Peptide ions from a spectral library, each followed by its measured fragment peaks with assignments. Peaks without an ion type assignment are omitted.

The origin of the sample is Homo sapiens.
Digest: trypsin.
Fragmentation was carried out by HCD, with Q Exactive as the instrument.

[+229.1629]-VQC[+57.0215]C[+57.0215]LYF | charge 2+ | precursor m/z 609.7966
120.0806 : 55.1 imm(F)
133.0427 : 20.6 imm(C(cam))
136.0755 : 100.0 imm(Y)
166.0860 : 12.1 y1
230.1701 : 17.9 tag ion
301.2437 : 7.2 a1
329.1492 : 9.4 y2
329.2387 : 19.7 b1
457.2980 : 45.8 b2
589.3347 : 13.1 a3
617.3292 : 33.5 b3
749.3654 : 45.1 a4
777.3599 : 68.1 b4
862.4489 : 22.2 a5
890.4445 : 17.7 b5
Confidence: 0.98

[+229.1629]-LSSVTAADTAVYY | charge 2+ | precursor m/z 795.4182
136.0757 : 100.0 imm(Y)
143.0815 : 6.7 int AA
145.0973 : 5.6 int TA-28
155.0815 : 6.7 int TA-18
173.0921 : 12.0 int TA
182.0814 : 9.1 y1
199.0715 : 16.8 int DT-18
217.0822 : 10.9 int DT
230.1704 : 34.2 tag ion
258.1086 : 11.0 int AAD
270.1087 : 37.7 int ADT-18
288.1195 : 5.3 int ADT
343.2544 : 10.1 b1
345.1444 : 18.2 y2
359.1562 : 12.2 int TAAD
430.2868 : 13.1 b2
517.3195 : 25.0 b3
588.3918 : 8.5 a4
598.3772 : 10.4 b4-18
616.3876 : 52.5 b4
699.4255 : 48.8 b5-18
717.4357 : 75.1 b5
760.4775 : 6.3 a6
770.4625 : 22.4 b6-18
788.4728 : 83.0 b6
859.5101 : 38.6 b7
974.5365 : 52.1 b8
1057.5739 : 21.0 b9-18
1075.5823 : 23.6 b9
1118.6273 : 6.6 a10
1128.6122 : 13.0 b10-18
1146.6208 : 16.2 b10
1245.6870 : 6.9 b11
Confidence: 0.99

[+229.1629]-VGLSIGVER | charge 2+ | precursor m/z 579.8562
112.0871 : 5.6 imm(R-17)
158.0925 : 13.3 y1-17
175.1192 : 100.0 y1
201.1237 : 5.0 int LS
229.1187 : 4.6 int VE
230.1706 : 71.2 tag ion
258.1456 : 3.9 int GLS
287.1357 : 6.0 y2-17
287.1721 : 4.1 y5^2
301.2444 : 11.9 a1
329.2394 : 11.3 b1
386.2039 : 4.5 y3-17
386.2611 : 6.0 b2
403.2306 : 35.7 y3
460.2518 : 6.0 y4
499.3457 : 8.9 b3
568.3669 : 4.7 b4-18
570.8525 : 3.4 prec-18^2
573.3373 : 3.3 y5
586.3777 : 23.9 b4
660.3690 : 7.6 y6
671.4670 : 4.7 a5
699.4620 : 8.0 b5
756.4855 : 24.2 b6
827.5580 : 4.0 a7
830.4749 : 28.9 y8
855.5524 : 9.7 b7
Confidence: 0.99

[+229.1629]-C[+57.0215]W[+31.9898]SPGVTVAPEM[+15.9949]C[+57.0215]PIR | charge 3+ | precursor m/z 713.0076
155.0815 : 10.4 int PG
173.1285 : 22.0 int VT-28
175.1190 : 23.8 y1
183.1129 : 6.3 int VT-18
199.1078 : 8.5 int PE-28
201.1234 : 18.0 int VT
227.1027 : 10.0 int PE
230.1703 : 16.9 tag ion
254.1501 : 4.6 int PGV
368.2296 : 16.6 y3-17
385.2561 : 15.6 y3
390.2014 : 11.2 b1
427.7132 : 8.7 y7-64^2
459.7128 : 20.0 y7^2
528.2601 : 6.7 y4-17
534.1697 : 4.8 int PEM[+15.9949]C[+57.0215]
545.2869 : 13.0 y4
580.2763 : 7.9 a2
608.2713 : 29.9 b2
628.3240 : 24.4 y5-64
667.3082 : 24.8 a3
677.2927 : 16.9 b3-18
692.3224 : 10.5 y5
695.3031 : 76.6 b3
757.3674 : 14.4 y6-64
849.3777 : 87.9 b5
854.4196 : 100.0 y7-64
918.4180 : 34.7 y7
920.4503 : 15.7 a6
925.4573 : 38.8 y8-64
948.4460 : 28.7 b6
989.4561 : 14.4 y8
1021.5000 : 4.7 a7
1024.5261 : 8.0 y9-64
1031.4835 : 29.5 b7-18
1049.4939 : 17.1 b7
1125.5723 : 10.4 y10-64
1126.5751 : 11.4 y10-64 isotope
Confidence: 0.90

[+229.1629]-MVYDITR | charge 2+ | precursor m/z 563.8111
112.0870 : 7.3 imm(R-17)
136.0758 : 12.3 imm(Y)
158.0925 : 17.0 y1-17
175.1190 : 71.1 y1
230.1704 : 67.2 tag ion
259.1404 : 17.2 y2-17
276.1668 : 5.7 y2
333.2166 : 9.3 a1
361.2112 : 24.2 b1
378.1663 : 8.6 int VYD
389.2512 : 55.6 y3
432.2852 : 5.5 a2
460.2801 : 25.6 b2
623.3439 : 12.6 b3
667.3422 : 8.5 y5
738.3708 : 100.0 b4
766.4096 : 12.4 y6
851.4551 : 11.2 b5
Confidence: 0.99